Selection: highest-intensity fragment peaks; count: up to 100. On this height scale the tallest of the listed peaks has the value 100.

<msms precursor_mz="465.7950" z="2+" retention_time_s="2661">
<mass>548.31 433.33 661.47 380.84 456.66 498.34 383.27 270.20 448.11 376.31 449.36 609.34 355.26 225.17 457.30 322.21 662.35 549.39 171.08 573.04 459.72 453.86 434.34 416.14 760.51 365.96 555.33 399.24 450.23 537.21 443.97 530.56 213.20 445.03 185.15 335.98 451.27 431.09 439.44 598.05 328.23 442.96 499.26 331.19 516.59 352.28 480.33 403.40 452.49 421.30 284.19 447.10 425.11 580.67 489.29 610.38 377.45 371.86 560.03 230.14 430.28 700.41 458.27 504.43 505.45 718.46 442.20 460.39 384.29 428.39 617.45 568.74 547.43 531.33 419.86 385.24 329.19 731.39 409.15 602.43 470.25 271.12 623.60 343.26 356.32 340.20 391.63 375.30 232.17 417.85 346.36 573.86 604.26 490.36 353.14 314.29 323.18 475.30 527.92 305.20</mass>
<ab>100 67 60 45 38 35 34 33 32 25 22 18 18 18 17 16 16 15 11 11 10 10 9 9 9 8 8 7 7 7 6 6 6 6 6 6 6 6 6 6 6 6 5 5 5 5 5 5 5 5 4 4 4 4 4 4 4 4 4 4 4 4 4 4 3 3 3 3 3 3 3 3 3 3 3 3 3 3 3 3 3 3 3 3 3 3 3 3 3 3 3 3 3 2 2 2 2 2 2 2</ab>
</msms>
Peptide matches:
* VAVLDGK[TMT6plex] (confidence 0.99)
Modifications: a TMT 6/10/11-plex tag on K7
Elemental formula: C39[13C]4H76N9[15N]O12
Mass error: +0.6 ppm
Explained intensity: 57%
Bonds covered: 5 of 6
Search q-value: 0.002
Protein match: WD repeat-containing protein 82 (WDR82, Q6UXN9)
Protein positions: 274-280
Stretches of unproven order: V1-A2
Labelled peaks: 376.31 = y1 +K[TMT6plex], 433.33 = y2 +G, 548.31 = y3 +D, 661.47 = y4 +L, 760.51 = y5 +V, 380.84 = y5^2, 171.08 = b2 +VA, 270.20 = b3 +V, 383.27 = b4 +L, 498.34 = b5 +D, 555.33 = b6 +G, 322.21 = y4-H2O^2, 480.33 = b5-H2O, 355.26 = a4, 456.66 = parent-H2O^2, 377.45 = y1 iso1, 384.29 = b4 iso1, 434.34 = y2 iso1, 499.26 = b5 iso1, 549.39 = y3 iso1, 662.35 = y4 iso1

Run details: The sample is from Homo sapiens. The sample: strain: SH-SY5Y; material: cell lysate; extract: streptavidin enrichment of probe-labelled proteins. Protein cleavage by trypsin. Acquisition details: instrument Orbitrap Fusion Lumos, fragmentation CID. Fragment masses are of low resolution, good to about 0.5 m/z.